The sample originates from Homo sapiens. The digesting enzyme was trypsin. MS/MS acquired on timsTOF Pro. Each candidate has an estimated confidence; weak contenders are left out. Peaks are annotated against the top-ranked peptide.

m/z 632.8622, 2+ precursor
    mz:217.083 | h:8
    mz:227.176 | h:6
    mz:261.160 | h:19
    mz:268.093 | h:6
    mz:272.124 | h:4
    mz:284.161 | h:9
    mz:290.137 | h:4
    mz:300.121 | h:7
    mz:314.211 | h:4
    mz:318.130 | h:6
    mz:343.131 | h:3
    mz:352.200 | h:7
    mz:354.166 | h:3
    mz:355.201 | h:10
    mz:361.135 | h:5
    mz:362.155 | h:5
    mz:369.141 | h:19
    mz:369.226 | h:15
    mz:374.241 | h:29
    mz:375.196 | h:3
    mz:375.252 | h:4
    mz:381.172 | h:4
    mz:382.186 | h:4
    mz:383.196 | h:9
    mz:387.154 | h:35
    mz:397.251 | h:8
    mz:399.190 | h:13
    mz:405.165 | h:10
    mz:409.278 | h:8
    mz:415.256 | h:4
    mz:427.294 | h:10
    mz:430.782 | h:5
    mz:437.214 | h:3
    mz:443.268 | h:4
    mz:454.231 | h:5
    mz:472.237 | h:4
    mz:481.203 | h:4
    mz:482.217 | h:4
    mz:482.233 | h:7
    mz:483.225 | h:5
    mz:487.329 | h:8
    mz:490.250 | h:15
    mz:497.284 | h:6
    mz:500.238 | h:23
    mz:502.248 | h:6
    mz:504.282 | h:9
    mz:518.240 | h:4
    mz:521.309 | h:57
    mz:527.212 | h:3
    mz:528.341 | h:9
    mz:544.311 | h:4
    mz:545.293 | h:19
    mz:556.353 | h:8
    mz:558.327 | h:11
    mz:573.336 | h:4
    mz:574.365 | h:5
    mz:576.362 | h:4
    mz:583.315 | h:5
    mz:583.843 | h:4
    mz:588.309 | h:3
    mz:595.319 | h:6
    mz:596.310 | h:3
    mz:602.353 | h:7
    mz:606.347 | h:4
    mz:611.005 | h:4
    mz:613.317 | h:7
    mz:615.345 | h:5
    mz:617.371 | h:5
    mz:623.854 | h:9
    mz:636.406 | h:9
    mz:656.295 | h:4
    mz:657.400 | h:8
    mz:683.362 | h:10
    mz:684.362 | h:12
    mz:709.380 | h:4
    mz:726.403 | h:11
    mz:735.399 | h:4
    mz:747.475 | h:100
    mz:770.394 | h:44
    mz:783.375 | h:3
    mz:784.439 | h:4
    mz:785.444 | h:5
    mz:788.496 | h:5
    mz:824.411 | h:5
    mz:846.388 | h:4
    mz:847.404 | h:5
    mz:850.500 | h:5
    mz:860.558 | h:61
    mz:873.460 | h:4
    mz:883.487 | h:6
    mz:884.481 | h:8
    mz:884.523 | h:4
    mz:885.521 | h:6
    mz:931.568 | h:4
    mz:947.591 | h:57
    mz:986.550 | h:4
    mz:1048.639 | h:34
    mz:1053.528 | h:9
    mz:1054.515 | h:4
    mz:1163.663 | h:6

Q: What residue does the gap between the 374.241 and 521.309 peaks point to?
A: The gap comes to 147.068. The residue that fits is phenylalanine (F), residue mass 147.068.

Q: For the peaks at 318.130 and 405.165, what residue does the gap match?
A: The observed gap, 87.035, agrees with the residue mass of serine (S), 87.032.

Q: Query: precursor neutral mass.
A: The value is 1263.710 Da, the product of (m/z − 1.00728) and 2.

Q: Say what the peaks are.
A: 261.160 = y2 +NK, 374.241 = y3 +L, 521.309 = y4 +F, 747.475 = y6 +IL, 860.558 = y7 +I, 430.782 = y7²⁺, 947.591 = y8 +S, 1048.639 = y9 +T, 1163.663 = y10 +D, 217.083 = b2 +TD, 318.130 = b3 +T, 405.165 = b4 +S, 518.240 = b5 +I, 504.282 = y4-NH3, 617.371 = y5-NH3, 573.336 = y10-H2O²⁺, 300.121 = b3-H2O, 387.154 = b4-H2O, 500.238 = b5-H2O, 613.317 = b6-H2O, 726.403 = b7-H2O, 873.460 = b8-H2O, 986.550 = b9-H2O, 290.137 = a3, 490.250 = a5, 623.854 = parent-H2O²⁺, 227.176 = int. II, 415.256 = int. TSII, 427.294 = int. SIIL, 487.329 = int. IILF

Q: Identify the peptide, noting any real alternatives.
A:
1. TDTSIILFLNK, 99%

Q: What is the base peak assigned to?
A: m/z 747.475: y6, the last 6 residues (ILFLNK), charge 1+.

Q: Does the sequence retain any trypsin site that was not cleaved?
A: No site was missed.

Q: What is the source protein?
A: Guanine nucleotide-binding protein G(i) subunit alpha-1 (GNAI1, P63096), residues 260 to 270; it is shared, with other genes numbering 2.

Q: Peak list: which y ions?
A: y2, y3, y4, y6, y7, y8, y9 and y10.